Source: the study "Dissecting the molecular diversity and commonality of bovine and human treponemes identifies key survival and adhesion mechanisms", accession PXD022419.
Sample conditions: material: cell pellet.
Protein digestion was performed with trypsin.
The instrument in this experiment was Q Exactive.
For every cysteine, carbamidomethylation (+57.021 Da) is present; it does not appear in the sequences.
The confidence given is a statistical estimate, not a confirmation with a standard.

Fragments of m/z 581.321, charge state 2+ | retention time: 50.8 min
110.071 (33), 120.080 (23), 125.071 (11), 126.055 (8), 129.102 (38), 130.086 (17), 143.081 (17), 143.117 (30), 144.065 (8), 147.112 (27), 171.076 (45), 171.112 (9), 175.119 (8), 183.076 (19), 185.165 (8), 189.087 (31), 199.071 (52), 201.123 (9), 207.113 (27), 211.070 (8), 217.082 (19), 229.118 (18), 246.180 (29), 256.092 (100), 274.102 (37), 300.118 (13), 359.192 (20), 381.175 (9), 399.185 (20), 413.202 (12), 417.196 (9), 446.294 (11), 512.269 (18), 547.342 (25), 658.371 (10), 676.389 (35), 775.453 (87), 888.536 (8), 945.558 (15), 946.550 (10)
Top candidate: N(deam)TGIVETSIVK (prob. 0.98)
Chemical formula: C50H88N12O19
Calculated mass: 1160.6289 Da
Intensity explained: 66%
Bonds covered: 8 of 10
Protein: Flagellin (HMPREF9195_00385, A0AA87NND2)
Residues: 15-25
Neutral mass: 1160.627 Da
Fragment matches:
129.102: y(1)-H2O
130.086: y(1)-NH3
143.117: int(GI-CO)
147.112: y(1)
171.112: int(GI)
189.087: a(2)
199.071: b(2)-H2O
201.123: int(SI)
217.082: b(2)
229.118: int(VE)
246.180: y(2)
256.092: b(3)-H2O
274.102: b(3)
417.196: int(VETS)
446.294: y(4)
547.342: y(5)
658.371: y(6)-H2O
676.389: y(6)
775.453: y(7)
888.536: y(8)
945.558: y(9)